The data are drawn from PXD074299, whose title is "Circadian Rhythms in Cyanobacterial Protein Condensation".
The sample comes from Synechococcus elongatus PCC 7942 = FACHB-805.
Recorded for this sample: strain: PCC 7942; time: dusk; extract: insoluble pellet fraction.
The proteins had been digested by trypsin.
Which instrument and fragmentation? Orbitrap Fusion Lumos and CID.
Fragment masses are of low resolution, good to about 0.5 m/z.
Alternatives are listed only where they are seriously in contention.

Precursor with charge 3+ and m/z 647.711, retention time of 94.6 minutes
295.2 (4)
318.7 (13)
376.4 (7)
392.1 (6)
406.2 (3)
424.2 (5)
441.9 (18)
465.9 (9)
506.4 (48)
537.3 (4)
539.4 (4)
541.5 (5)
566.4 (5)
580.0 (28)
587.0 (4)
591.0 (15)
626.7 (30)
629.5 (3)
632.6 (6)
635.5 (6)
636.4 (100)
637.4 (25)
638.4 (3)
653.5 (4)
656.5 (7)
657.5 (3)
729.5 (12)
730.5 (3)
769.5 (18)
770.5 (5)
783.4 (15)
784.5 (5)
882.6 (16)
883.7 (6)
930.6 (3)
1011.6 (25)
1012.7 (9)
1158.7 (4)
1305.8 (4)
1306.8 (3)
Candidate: (tmt)-EALILLEFM(ox)PYK(tmt)
Confidence in the match: 0.99
Other contenders: -
Modified residues: a TMT 6/10/11-plex tag on the N-terminus, oxidation on M9 and a TMT 6/10/11-plex tag on K12
Calculated monoisotopic mass: 1940.1099 Da
Bond coverage: 8 of 11
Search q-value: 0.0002
Taxon: Synechococcus elongatus
Peaks accounted for:
295.2 (4) (unknown)
318.7 (13) (y3^2+)
376.4 (7) (y1)
392.1 (6) (unknown)
406.2 (3) (unknown)
424.2 (5) (unknown)
441.9 (18) (b6^2+)
465.9 (9) (y5^2+)
506.4 (48) (b7^2+)
537.3 (4) (unknown)
539.4 (4) (y2)
541.5 (5) (unknown)
566.4 (5) (unknown)
580.0 (28) (b8^2+)
587.0 (4) (y7^2+)
591.0 (15) (unknown)
626.7 (30) (unknown)
629.5 (3) (unknown)
632.6 (6) (unknown)
635.5 (6) (unknown)
636.4 (100) (y3)
637.4 (25) (y3 iso1)
638.4 (3) (unknown)
653.5 (4) (b9^2+)
656.5 (7) (b4)
657.5 (3) (b4 iso1)
729.5 (12) (unknown)
730.5 (3) (unknown)
769.5 (18) (b5)
770.5 (5) (b5 iso1)
783.4 (15) (y4)
784.5 (5) (y4 iso1)
882.6 (16) (b6)
883.7 (6) (b6 iso1)
930.6 (3) (y5)
1011.6 (25) (b7)
1012.7 (9) (b7 iso1)
1158.7 (4) (b8)
1305.8 (4) (b9)
1306.8 (3) (b9 iso1)